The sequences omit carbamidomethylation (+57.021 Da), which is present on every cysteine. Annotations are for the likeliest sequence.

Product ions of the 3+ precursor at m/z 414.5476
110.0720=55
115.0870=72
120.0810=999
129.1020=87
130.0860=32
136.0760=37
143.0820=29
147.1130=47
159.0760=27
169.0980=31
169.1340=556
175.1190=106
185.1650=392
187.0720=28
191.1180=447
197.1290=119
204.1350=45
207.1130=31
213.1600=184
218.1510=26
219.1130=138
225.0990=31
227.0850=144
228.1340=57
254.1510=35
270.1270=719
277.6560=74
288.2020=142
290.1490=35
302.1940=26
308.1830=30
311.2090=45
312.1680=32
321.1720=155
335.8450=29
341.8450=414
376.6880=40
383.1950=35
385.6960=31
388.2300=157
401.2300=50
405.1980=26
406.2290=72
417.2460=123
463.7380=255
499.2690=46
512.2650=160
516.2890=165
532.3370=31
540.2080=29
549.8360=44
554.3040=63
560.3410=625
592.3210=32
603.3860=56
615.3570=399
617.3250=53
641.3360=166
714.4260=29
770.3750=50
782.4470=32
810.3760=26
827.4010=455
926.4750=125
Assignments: 110.07 H immonium; 120.08 F immonium; 159.08 int. GE-CO; 169.10 int. AP; 169.13 int. PV-CO; 175.12 y1; 187.07 int. GE; 191.12 a2; 197.13 int. PV; 219.11 b2; 225.10 int. SH; 254.15 int. PVG; 277.66 y4 2+; 288.20 y2; 312.17 y5-H2O 2+; 321.17 y5 2+; 341.85 y9 3+; 376.69 y6-H2O 2+; 383.20 int. PVGE; 385.70 y6 2+; 405.20 y7-H2O 2+; 417.25 y3; 463.74 y8 2+; 512.27 y9 2+; 554.30 y4; 641.34 y5; 770.38 y6; 810.38 y7-NH3; 827.40 y7; 926.48 y8
Candidate sequences:
1. FAPVGESHELR	high, 99%
Mods: none
Precursor error: +0.8 ppm
Backbone bonds with an ion: 9 of 10
Protein: Riboflavin synthase (ribE, A0AAW9D351)
Protein positions: 114-124
Species: Burkholderia thailandensis
Measured neutral mass: 1240.621 Da
Order not shown by the fragments: F1-A2

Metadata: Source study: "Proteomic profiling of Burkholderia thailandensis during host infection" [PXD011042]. The study covers Homo sapiens and Burkholderia thailandensis. Sample conditions: extract: total lysate (input); fraction: gel band 9. For digestion, trypsin was used. Tandem mass spectra were obtained on Q Exactive.